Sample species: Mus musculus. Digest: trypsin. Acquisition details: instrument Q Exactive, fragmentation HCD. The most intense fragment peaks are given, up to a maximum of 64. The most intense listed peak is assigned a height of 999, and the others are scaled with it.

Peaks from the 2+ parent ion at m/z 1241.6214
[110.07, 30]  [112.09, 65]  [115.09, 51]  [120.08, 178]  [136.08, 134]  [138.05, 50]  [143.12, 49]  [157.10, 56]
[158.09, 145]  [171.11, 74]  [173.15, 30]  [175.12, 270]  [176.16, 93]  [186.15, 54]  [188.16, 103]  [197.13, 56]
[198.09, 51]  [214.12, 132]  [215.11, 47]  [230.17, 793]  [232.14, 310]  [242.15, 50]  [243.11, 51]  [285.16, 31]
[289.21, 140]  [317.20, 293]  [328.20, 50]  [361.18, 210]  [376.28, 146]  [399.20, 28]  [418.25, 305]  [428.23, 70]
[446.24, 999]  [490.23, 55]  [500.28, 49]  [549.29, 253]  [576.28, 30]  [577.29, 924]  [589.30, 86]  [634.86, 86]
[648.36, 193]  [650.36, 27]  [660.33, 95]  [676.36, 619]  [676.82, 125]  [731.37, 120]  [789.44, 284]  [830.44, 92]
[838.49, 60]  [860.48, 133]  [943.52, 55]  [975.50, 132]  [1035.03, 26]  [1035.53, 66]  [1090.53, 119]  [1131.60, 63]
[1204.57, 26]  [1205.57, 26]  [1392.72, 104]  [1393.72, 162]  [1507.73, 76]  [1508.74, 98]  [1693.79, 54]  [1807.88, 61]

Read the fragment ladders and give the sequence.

Precursor (2+) at m/z 1241.6214: neutral mass 2481.228 Da.

With water plus a proton (19.018) as the starting point, the y ladder from the C-terminus reads:
y1 175.12: +156.10 = R
y2 232.14: +57.02 = G
y3 361.18: +129.04 = E
y4 490.23: +129.05 = E
y5 589.30: +99.07 = V
y6 660.33: +71.03 = A
y7 731.37: +71.04 = A
y8 830.44: +99.07 = V
y9 943.52: +113.08 = L/I
y11 1131.60: +188.08 = tentatively G + M, or S + T, order unknown
y13 1392.72: +261.12 = tentatively F + N, order unknown
y14 1507.73: +115.01 = D
y? 1693.79: +186.06 = tentatively W, or A + D, or E + G, order unknown
What remains between the final y ion and the whole peptide (MH+)? 788.45 = an unread stretch

Reading the b ions from the N-terminus, with a proton (1.007) as the start:
b1 317.20: +316.19 = S with the terminal +229.16
b2 446.24: +129.04 = E
b3 577.29: +131.05 = M
b4 676.36: +99.07 = V
b5 789.44: +113.08 = L/I
b6 860.48: +71.04 = A
b7 975.50: +115.02 = D
b8 1090.53: +115.03 = D
b9 1204.57: +114.04 = N

b 1204.57 plus y 1131.60 differs from the neutral mass plus two protons by 147.07 = F

Partial sequence: [+229.1629]-SEMVLADDNF(188.08 Da)LVAAVEEGR. L = Leu or Ile.

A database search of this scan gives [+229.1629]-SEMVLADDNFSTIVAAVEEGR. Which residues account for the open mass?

Gap 188.08 -> ST (188.080)
Its calculated mass is 2481.226 Da, and the precursor gives 2481.228.

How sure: firm, 99%
Explained peaks: y1 at 175.12 | y2 at 232.14 | y3 at 361.18 | y4 at 490.23 | y5 at 589.30 | y6 at 660.33 | y7 at 731.37 | y8 at 830.44 | y9 at 943.52 | y11 at 1131.60 | y13 at 1392.72 | y14 at 1507.73 | y16 at 1693.79 | b1 at 317.20 | b2 at 446.24 | b3 at 577.29 | b4 at 676.36 | b5 at 789.44 | b6 at 860.48 | b7 at 975.50 | b8 at 1090.53 | b9 at 1204.57 | y1-NH3 at 158.09 | y2-NH3 at 215.11 | b2-H2O at 428.23 | a1 at 289.21 | a2 at 418.25 | a3 at 549.29 | a4 at 648.36 | int. VA-CO at 143.12 | int. VA at 171.11 | int. VAA at 242.15 | immonium R-NH3 at 112.09 | immonium F at 120.08 | cleaved tag at 230.17 | b9 isotope at 1205.57 | y13 isotope at 1393.72 | y14 isotope at 1508.74